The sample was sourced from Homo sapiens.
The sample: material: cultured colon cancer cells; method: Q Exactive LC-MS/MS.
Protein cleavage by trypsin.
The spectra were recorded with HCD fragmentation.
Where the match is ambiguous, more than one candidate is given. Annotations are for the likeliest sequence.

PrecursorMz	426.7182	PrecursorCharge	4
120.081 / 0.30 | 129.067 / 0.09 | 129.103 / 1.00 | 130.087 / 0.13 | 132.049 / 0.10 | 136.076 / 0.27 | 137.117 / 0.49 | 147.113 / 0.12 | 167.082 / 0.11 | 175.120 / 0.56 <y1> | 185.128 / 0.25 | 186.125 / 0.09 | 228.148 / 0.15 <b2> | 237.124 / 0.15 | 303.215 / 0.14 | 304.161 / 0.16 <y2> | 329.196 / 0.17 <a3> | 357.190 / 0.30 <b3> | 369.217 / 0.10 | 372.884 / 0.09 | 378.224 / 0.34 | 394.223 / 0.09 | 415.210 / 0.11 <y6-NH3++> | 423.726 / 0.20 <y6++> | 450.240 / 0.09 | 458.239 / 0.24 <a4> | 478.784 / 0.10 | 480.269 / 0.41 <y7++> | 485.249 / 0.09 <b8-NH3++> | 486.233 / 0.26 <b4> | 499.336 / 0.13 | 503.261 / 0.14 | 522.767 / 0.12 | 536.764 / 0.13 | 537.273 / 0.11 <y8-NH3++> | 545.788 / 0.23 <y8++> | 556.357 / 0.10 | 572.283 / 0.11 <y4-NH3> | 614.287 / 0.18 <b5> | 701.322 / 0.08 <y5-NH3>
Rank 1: RAEEQMLKEREER 0.99
Modifications: none | Formula: C68H118N24O25S | Monoisotopic mass: 1702.8421 Da | Protein: Eukaryotic translation initiation factor 3 subunit A (EIF3A, Q14152) | Species: Homo sapiens | Precursor neutral mass: 1702.844 Da | Order taken from the database: R1-A2, K8-E11